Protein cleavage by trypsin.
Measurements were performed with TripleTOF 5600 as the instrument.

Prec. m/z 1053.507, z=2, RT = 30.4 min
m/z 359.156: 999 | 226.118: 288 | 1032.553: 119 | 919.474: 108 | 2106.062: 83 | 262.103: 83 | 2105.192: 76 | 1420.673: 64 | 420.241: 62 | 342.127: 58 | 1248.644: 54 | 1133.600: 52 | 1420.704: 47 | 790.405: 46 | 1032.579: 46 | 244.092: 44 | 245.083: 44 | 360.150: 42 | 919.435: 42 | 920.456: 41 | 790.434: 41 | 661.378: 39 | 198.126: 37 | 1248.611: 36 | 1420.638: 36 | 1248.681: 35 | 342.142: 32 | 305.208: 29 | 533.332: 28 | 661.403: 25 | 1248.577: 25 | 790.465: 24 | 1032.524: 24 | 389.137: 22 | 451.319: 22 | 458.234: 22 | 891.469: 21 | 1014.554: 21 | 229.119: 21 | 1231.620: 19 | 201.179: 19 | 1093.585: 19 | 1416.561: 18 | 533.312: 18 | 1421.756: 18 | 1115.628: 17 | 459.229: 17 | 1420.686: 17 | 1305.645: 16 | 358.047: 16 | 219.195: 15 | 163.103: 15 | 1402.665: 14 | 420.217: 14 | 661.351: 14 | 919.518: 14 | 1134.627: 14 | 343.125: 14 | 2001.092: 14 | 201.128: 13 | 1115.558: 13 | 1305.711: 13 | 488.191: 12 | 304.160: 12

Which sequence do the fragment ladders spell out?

Neutral precursor mass: 2104.999 Da, from m/z 1053.507 at charge 2+.

Series: b; read from: N-terminus; start: a proton (1.007):
b1 420.241: +419.234 = D with the terminal +304.21
b2 533.332: +113.091 = L/I
b3 661.378: +128.046 = Q
b4 790.434: +129.056 = E
b5 919.474: +129.040 = E
b6 1032.553: +113.079 = L/I
b7 1133.600: +101.047 = T
b8 1248.611: +115.011 = D
b9 1305.645: +57.034 = G
b10 1420.673: +115.028 = D
MH+ less water exceeds the last b ion by 667.32, corresponding to an unresolved gap

The steps fix (+304.21)-DLQEELTDGD<667.32>, where a mass stands for residues that they leave open. Read L as L or I.

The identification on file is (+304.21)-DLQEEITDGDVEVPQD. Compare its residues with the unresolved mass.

667.32 = VEVPQD (calculated 667.318)
Calculated mass 2104.995 Da; observed 2104.999 Da.

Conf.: 0.99
Assignments:
| m/z | ion |
|---|---|
| 226.12 | internal PQ |
| 229.12 | internal VE |
| 244.09 | y(2)-H2O |
| 262.10 | y(2) |
| 342.13 | y(3)-NH3 |
| 359.16 | y(3) |
| 420.24 | b(1) |
| 533.33 | b(2) |
| 661.38 | b(3) |
| 790.43 | b(4) |
| 891.47 | a(5) |
| 919.47 | b(5) |
| 1014.55 | b(6)-H2O |
| 1032.55 | b(6) |
| 1133.60 | b(7) |
| 1231.62 | b(8)-NH3 |
| 1248.61 | b(8) |
| 1305.65 | b(9) |
| 1402.67 | b(10)-H2O |
| 1420.67 | b(10) |